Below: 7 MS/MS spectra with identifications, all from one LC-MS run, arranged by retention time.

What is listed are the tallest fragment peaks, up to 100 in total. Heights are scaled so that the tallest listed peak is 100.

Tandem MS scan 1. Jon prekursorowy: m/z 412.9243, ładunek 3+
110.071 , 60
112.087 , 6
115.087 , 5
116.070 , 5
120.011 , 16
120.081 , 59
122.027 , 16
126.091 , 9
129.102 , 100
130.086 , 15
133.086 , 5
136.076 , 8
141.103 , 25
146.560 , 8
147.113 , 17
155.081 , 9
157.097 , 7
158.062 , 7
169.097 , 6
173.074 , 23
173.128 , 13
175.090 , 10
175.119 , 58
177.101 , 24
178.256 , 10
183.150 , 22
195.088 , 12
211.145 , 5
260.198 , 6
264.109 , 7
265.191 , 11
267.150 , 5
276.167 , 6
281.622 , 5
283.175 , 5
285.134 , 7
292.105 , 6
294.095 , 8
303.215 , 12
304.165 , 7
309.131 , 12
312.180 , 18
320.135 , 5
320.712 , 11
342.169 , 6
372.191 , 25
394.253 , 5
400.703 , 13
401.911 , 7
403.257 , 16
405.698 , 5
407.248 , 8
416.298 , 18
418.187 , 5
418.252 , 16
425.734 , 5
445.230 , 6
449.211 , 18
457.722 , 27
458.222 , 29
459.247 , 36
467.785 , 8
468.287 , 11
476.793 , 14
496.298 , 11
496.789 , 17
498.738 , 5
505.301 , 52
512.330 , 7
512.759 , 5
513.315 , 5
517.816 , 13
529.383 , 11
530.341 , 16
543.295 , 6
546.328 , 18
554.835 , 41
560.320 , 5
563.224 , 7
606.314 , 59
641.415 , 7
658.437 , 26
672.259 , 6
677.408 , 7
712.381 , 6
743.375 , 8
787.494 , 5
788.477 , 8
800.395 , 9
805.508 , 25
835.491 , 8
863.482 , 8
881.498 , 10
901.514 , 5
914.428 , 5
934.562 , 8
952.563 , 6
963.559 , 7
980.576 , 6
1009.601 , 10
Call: KVGFFKRNLK
P(correct): 99%
Also possible: -
Chemical formula: C59H97N17O12
Calculated monoisotopic mass: 1235.7503 Da
Share of listed intensity explained: 34%
Residues whose order the peaks leave open: R7-N8
Interpreted peaks:
  112.087 imm(R-17)
  120.081 imm(F)
  129.102 y1-18
  130.086 y1-17
  147.113 y1
  211.145 b2-17
  260.198 y2
  304.165 int. VGF
  403.257 y6(2+)
  407.248 parent-17(3+)
  476.793 y7(2+)
  496.789 y8-17(2+)
  505.301 y8(2+)
  512.330 y4-18
  513.315 y4-17
  530.341 y4
  546.328 y9-17(2+)
  554.835 y9(2+)
  641.415 y5-17
  658.437 y5
  788.477 y6-17
  805.508 y6
  952.563 y7
  1009.601 y8

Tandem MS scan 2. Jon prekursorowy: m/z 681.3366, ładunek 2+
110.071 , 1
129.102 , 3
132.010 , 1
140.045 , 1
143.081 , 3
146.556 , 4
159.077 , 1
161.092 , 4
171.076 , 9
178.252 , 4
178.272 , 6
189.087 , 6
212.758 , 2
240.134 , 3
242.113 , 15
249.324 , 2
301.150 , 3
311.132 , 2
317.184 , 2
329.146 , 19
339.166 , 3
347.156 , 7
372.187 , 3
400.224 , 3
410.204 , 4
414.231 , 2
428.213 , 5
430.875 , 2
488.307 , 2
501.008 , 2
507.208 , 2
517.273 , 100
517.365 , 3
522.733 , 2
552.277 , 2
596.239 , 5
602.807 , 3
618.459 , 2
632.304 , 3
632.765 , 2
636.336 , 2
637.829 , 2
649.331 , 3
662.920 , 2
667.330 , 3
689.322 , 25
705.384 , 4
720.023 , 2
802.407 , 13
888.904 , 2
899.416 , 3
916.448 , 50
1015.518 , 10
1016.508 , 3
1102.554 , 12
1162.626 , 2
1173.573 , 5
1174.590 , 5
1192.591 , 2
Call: STASVNLGDPGSTR
P(correct): 99%
Also possible: -
Chemical formula: C54H92N18O23
Calculated monoisotopic mass: 1360.6583 Da
Share of listed intensity explained: 71%
Residues whose order the peaks leave open: S1-T2, P10-R14
Interpreted peaks:
  159.077 int. AS
  161.092 a2
  171.076 b2-18
  189.087 b2
  242.113 b3-18
  301.150 int. SVN
  329.146 b4-18
  347.156 b4
  372.187 int. ASVN
  428.213 b5-18
  517.273 y5
  632.304 y6
  689.322 y7
  802.407 y8
  899.416 y9-17
  916.448 y9
  1015.518 y10
  1102.554 y11

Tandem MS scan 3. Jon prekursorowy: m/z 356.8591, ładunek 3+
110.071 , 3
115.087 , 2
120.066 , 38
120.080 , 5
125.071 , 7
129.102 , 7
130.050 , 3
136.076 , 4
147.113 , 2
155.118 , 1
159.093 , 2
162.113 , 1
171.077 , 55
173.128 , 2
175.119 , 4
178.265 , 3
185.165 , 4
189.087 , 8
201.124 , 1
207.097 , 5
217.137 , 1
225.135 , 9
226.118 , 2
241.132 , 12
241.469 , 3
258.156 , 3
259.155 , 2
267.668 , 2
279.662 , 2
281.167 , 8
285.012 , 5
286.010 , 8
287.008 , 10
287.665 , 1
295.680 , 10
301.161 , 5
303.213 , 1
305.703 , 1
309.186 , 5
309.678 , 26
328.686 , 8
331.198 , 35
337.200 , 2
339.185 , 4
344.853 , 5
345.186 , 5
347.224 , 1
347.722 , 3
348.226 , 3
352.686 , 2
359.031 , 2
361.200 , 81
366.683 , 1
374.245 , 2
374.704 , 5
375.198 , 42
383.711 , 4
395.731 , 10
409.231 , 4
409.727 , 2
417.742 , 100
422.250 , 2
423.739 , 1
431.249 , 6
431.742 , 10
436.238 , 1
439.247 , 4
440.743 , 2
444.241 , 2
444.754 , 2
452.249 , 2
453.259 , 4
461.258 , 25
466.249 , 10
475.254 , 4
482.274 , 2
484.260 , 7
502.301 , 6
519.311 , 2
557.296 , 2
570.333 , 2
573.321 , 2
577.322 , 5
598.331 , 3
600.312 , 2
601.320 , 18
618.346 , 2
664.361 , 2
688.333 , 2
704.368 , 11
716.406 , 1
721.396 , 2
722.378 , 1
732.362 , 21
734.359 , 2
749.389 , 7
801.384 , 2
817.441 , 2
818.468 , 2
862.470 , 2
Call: TRFRGMIST
P(correct): 99%
Also possible: -
Chemical formula: C45H77N15O13S
Calculated monoisotopic mass: 1067.5546 Da
Share of listed intensity explained: 40%
Residues whose order the peaks leave open: F3-R4
Interpreted peaks:
  120.066 y1
  120.080 imm(F)
  189.087 y2-18
  207.097 y2
  241.132 b2-17
  258.156 b2
  281.167 b4(2+)
  301.161 b5-17(2+)
  309.678 b5(2+)
  361.200 int. FRG
  366.683 b6-17(2+)
  375.198 b6(2+)
  431.742 b7(2+)
  466.249 b8-18(2+)
  475.254 b8(2+)
  484.260 y8(2+)
  601.320 b5-17
  618.346 b5
  721.396 a6
  732.362 b6-17
  749.389 b6
  862.470 b7

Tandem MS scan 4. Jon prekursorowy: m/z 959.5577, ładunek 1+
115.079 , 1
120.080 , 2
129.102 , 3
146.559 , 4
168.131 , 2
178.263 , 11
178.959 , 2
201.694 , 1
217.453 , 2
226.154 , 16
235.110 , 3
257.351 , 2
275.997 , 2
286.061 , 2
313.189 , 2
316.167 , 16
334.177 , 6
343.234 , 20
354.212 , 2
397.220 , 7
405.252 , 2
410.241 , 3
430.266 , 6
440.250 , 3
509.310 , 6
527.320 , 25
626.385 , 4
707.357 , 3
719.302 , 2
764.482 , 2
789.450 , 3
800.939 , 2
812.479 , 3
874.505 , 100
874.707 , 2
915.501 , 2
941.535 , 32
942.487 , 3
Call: FSVVPSPKV
P(correct): 99%
Also possible: -
Chemical formula: C46H74N10O12
Calculated monoisotopic mass: 958.5488 Da
Share of listed intensity explained: 36%
Residues whose order the peaks leave open: P7-V9
Interpreted peaks:
  120.080 imm(F)
  235.110 b2
  313.189 int. SPK
  334.177 b3
  343.234 y3
  410.241 int. PSPK
  430.266 y4
  509.310 y5-18
  527.320 y5
  626.385 y6
  812.479 y8
  941.535 parent-18

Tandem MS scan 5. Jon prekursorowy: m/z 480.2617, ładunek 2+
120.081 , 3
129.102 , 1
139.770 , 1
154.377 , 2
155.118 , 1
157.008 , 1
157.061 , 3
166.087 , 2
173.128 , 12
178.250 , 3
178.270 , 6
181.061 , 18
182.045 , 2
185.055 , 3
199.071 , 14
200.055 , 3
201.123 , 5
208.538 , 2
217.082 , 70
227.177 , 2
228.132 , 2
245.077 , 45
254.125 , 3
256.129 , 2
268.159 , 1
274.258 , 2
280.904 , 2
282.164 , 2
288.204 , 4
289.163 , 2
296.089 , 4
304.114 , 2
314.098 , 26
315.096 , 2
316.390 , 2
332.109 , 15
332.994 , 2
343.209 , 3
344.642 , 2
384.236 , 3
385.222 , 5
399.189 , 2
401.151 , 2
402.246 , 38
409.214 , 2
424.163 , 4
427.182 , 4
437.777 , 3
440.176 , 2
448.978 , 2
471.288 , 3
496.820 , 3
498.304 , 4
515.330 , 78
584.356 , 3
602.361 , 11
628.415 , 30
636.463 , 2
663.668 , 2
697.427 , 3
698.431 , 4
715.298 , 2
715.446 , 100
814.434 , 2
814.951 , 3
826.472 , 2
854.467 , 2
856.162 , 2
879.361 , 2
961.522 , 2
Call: DESLLNRL
P(correct): 99%
Also possible: -
Chemical formula: C40H70N12O15
Calculated monoisotopic mass: 958.5084 Da
Share of listed intensity explained: 74%
Residues whose order the peaks leave open: D1-E2, R7-L8
Interpreted peaks:
  173.128 int. SL-28
  201.123 int. SL
  217.082 a2
  227.177 int. LL
  228.132 int. LN
  245.077 b2
  288.204 y2
  304.114 a3
  314.098 b3-18
  332.109 b3
  384.236 y3-18
  385.222 y3-17
  402.246 y3
  427.182 b4-18
  498.304 y4-17
  515.330 y4
  628.415 y5
  715.446 y6
  826.472 y7-18

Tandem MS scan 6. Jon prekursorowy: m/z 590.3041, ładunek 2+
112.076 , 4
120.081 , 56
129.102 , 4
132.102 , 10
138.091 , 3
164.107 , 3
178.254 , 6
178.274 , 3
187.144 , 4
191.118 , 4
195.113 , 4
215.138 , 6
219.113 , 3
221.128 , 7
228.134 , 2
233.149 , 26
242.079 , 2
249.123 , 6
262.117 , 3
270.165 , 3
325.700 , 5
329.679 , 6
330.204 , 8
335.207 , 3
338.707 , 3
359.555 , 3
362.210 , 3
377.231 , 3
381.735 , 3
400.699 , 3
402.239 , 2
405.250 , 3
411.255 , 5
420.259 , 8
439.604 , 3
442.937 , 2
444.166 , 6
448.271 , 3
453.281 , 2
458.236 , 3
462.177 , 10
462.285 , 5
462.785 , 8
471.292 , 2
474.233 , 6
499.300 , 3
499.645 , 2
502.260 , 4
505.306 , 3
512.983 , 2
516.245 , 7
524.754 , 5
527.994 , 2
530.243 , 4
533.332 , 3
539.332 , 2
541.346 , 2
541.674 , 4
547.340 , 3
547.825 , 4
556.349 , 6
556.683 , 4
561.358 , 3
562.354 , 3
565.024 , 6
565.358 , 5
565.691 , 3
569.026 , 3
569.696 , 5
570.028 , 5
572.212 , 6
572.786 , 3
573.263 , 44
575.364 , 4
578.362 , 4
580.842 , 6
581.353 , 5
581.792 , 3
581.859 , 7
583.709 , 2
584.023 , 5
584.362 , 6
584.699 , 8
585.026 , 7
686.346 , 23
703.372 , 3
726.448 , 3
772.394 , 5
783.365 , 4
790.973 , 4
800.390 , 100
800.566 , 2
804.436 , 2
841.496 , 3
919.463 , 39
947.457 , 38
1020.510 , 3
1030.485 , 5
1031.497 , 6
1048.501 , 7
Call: DRVSDINFTL
P(correct): 99%
Also possible: -
Chemical formula: C51H82N14O18
Calculated monoisotopic mass: 1178.5932 Da
Share of listed intensity explained: 57%
Residues whose order the peaks leave open: D1-S4
Interpreted peaks:
  120.081 imm(F)
  132.102 y1
  215.138 y2-18
  221.128 int. FT-28
  228.134 int. IN
  233.149 y2
  249.123 int. FT
  262.117 int. NF
  362.210 y3-18
  400.699 b7(2+)
  458.236 b4
  474.233 b8(2+)
  516.245 b9-17(2+)
  524.754 b9(2+)
  573.263 b5
  581.792 parent-17(2+)
  686.346 b6
  772.394 a7
  783.365 b7-17
  800.390 b7
  919.463 a8
  947.457 b8
  1020.510 a9
  1048.501 b9

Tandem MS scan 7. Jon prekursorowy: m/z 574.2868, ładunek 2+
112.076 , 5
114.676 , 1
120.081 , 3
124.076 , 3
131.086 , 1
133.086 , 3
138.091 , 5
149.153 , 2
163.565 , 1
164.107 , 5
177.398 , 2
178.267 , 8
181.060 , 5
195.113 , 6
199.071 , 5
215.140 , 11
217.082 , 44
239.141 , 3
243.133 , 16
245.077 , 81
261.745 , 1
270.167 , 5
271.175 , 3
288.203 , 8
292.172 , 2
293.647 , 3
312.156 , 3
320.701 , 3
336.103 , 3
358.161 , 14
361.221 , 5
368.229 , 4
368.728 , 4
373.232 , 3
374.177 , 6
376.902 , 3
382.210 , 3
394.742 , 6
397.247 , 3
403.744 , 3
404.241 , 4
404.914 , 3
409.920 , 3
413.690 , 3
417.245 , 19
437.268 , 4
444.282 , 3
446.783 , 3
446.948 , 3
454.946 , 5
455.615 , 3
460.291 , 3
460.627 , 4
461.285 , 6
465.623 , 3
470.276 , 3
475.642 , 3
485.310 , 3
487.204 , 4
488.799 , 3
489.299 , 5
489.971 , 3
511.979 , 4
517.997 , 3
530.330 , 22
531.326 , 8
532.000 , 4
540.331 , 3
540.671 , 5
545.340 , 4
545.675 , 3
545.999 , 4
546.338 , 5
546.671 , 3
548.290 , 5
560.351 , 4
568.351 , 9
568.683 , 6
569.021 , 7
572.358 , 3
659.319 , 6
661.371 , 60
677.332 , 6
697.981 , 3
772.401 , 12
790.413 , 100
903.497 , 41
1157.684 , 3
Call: DEIEMLERL
P(correct): 99%
Also possible: -
Chemical formula: C48H82N12O18S
Calculated monoisotopic mass: 1146.5591 Da
Share of listed intensity explained: 61%
Residues whose order the peaks leave open: D1-E2, R8-L9
Interpreted peaks:
  215.140 int. EI-28
  217.082 a2
  243.133 int. EI
  245.077 b2
  271.175 y2-17
  288.203 y2
  358.161 b3
  374.177 int. IEM
  417.245 y3
  487.204 b4
  530.330 y4
  661.371 y5
  772.401 y6-18
  790.413 y6
  903.497 y7

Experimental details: Organism(s): Homo sapiens. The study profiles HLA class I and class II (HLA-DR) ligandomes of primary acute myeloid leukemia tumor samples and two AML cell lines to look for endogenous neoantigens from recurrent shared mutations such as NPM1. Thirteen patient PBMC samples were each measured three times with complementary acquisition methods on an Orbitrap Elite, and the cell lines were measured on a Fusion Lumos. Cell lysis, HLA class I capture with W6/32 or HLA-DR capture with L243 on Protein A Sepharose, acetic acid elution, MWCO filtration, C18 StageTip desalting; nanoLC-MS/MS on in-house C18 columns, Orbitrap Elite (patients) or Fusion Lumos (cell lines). The sample: clinical group: acute myeloid leukemia; extract: HLA-bound peptides (immunoprecipitation). Digestion enzyme: none used. Precursor fragmentation: HCD.